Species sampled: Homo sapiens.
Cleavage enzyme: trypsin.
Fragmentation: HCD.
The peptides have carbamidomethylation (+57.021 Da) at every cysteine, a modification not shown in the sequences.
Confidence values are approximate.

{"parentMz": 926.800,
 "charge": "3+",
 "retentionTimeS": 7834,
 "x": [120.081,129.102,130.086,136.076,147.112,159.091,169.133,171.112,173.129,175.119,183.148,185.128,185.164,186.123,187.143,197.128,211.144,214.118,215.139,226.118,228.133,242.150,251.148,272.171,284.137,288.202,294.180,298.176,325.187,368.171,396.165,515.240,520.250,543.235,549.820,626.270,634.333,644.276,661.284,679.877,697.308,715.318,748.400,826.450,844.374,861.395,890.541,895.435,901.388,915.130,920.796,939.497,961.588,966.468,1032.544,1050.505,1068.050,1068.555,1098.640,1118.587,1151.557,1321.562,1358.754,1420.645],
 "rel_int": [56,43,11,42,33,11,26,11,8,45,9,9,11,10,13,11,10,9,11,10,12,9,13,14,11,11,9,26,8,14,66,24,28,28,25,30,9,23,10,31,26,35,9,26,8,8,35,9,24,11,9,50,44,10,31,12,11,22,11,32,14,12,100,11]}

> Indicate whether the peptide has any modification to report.
Yes, this peptide carries cyclisation to pyroglutamate on the N-terminus.

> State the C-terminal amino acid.
Residue: arginine (R).

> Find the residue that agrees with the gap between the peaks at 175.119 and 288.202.
The interval measures 113.083 and matches leucine or isoleucine (L/I), residue mass 113.084.

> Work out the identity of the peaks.
175.12,y1+
288.20,y2+
890.54,y8+
961.59,y9+
1098.64,y10+
549.82,y10++
1358.75,y12+
679.88,y12++
826.45,y15++
939.50,y17++
1032.54,y18++
1068.05,y19++
1118.59,y20++
396.17,b3+
543.24,b4+
644.28,b5+
715.32,b6+
901.39,b7+
1321.56,b11+
661.28,b11++
1420.65,b12+
626.27,b5-H2O+
697.31,b6-H2O+
368.17,a3+
515.24,a4+
920.80,p-H2O+++
169.13,int VP-CO
171.11,int GL
185.13,int LA
197.13,int VP
284.14,int WP
520.25,int PEHGV
120.08,imm. F
136.08,imm. Y
159.09,imm. W
1068.56,y19++ M+1

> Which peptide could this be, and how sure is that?
  [-17.0265]-QFHFTAWPEHGVPYHATGLLAFIR [confident, 99%]

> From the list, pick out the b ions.
b3, b4, b5, b6, b7, b11 and b12.